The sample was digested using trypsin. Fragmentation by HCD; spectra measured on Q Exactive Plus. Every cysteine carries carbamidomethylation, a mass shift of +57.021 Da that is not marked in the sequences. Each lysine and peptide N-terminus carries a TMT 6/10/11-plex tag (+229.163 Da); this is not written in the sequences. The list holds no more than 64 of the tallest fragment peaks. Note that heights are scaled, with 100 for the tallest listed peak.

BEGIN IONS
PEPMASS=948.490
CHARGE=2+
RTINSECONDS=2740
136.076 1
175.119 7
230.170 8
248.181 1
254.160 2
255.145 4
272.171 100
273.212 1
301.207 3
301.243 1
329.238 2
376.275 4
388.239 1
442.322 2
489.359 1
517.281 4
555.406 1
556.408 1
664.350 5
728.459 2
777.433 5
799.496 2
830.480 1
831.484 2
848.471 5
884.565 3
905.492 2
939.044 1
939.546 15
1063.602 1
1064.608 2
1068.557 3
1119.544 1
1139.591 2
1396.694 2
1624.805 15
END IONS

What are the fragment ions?
175.119 y1; 272.171 y2; 1119.544 y10; 301.207 b1; 388.239 b2; 517.281 b3; 664.350 b4; 777.433 b5; 848.471 b6; 905.492 b7; 1068.557 b8; 1139.591 b9; 1396.694 b11; 1624.805 b13; 254.160 y2-H2O; 255.145 y2-NH3; 273.212 a1; 136.076 Y immonium; 230.170 tag ion

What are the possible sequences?
ASEFIAGYAQELDPR (very high, 99%)

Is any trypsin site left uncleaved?
None present.

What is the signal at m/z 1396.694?
m/z 1396.694, ion b11, the first 11 residues (ASEFIAGYAQE), charge 1+.